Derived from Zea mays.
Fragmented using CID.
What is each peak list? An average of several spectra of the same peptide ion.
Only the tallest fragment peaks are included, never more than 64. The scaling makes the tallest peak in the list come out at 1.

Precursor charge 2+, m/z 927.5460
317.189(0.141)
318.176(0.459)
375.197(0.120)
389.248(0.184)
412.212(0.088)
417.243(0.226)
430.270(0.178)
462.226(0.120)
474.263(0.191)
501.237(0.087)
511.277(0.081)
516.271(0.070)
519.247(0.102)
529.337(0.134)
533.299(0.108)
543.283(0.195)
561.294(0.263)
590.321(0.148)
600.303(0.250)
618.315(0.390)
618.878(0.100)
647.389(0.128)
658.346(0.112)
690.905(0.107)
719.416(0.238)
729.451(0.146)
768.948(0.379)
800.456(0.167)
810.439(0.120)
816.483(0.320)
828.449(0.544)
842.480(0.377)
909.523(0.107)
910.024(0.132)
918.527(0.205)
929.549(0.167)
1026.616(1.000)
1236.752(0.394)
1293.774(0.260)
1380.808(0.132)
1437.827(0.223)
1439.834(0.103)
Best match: VAFVGSGPLPLSSLVLAAR
Reliability: firm
Chemical formula: C86H144N22O23; Monoisotopic mass: 1853.0775 Da; Matched intensity: 87%; Backbone bonds with an ion: 12 of 18; Residues whose order the peaks leave open: V1-A2, P8-L9, P10-L11, S13-L14, A17-R19
Explained peaks: y3 317.189; b3 318.176; int AFVG 375.197; a4 389.248; b4 417.243; y4 430.270; b5 474.263; y5 529.337; a6 533.299; b6-H2O 543.283; b6 561.294; a7 590.321; b7-H2O 600.303; b7 618.315; y12^2 618.878; y13^2 647.389; y14^2 690.905; y15^2 719.416; y7 729.451; y16^2 768.948; a9 800.456; b9-H2O 810.439; y8 816.483; b9 828.449; y17^2 842.480; p-H2O^2 918.527; y10 1026.616; y12 1236.752; y13 1293.774; y14 1380.808; y15 1437.827